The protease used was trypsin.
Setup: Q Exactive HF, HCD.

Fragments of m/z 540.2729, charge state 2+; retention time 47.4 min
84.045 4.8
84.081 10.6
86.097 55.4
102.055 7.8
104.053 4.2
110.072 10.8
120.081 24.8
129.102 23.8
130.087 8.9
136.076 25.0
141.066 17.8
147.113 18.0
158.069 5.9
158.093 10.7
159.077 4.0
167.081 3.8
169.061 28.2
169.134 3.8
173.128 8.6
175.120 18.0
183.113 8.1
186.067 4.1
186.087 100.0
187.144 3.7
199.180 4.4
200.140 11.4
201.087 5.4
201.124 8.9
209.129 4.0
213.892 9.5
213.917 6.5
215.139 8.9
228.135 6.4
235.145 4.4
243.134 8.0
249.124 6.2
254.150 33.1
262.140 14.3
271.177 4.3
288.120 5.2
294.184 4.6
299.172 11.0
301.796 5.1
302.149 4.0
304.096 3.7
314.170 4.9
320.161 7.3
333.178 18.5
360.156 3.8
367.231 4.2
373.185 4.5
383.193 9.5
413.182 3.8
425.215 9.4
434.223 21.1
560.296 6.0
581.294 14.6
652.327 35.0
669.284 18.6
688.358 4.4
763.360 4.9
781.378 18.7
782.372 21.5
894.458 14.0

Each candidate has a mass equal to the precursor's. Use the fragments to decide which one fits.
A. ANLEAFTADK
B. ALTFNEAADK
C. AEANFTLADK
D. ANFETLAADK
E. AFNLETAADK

A, peptide ANLEAFTADK. Matched fragment ions of the b and y series: 10 for A, 3 for B, 4 for C, 5 for D and 3 for E.

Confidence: confident, 99%
Matched peaks: 84.045 [E-H2O immonium], 84.081 [K-NH3 immonium], 86.097 [L/I immonium], 102.055 [E immonium], 120.081 [F immonium], 129.102 [y1-H2O], 130.087 [y1-NH3], 147.113 [y1], 158.093 [a2], 169.061 [b2-NH3], 186.087 [b2], 200.140 [int NL-CO], 201.087 [int EA], 215.139 [int LE-CO], 228.135 [int NL], 243.134 [int LE], 249.124 [int FT], 262.140 [y2], 271.177 [a3], 288.120 [int TAD], 299.172 [b3], 302.149 [int AFT-H2O], 314.170 [int LEA], 320.161 [int AFT], 333.178 [y3], 434.223 [y4], 581.294 [y5], 652.327 [y6], 763.360 [y7-H2O], 781.378 [y7], 894.458 [y8]